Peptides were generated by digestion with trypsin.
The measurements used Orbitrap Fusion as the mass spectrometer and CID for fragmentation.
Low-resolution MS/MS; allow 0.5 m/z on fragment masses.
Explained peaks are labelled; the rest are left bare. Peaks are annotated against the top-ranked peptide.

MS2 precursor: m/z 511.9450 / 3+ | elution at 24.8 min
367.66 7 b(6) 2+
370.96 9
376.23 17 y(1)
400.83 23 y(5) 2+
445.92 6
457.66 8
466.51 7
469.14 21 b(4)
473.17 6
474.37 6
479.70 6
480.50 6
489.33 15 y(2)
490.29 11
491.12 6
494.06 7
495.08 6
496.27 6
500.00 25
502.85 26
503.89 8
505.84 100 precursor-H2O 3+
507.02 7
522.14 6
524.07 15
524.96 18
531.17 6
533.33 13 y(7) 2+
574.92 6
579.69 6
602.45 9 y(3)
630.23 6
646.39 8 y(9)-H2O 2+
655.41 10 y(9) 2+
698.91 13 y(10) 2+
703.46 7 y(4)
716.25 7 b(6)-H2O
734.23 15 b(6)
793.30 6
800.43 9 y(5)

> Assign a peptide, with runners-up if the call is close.
HSEDQHPTILK(+229.16) [very strong]

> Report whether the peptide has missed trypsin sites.
Zero missed sites.

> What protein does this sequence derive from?
Nesprin-2 (SYNE2, Q8WXH0), residues 4337 to 4347.

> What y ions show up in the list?
y1, y2, y3, y4, y5, y7, y9 and y10.

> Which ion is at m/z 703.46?
At m/z 703.46 the ion is y(4), which denotes the last 4 residues (TILK), charge 1+.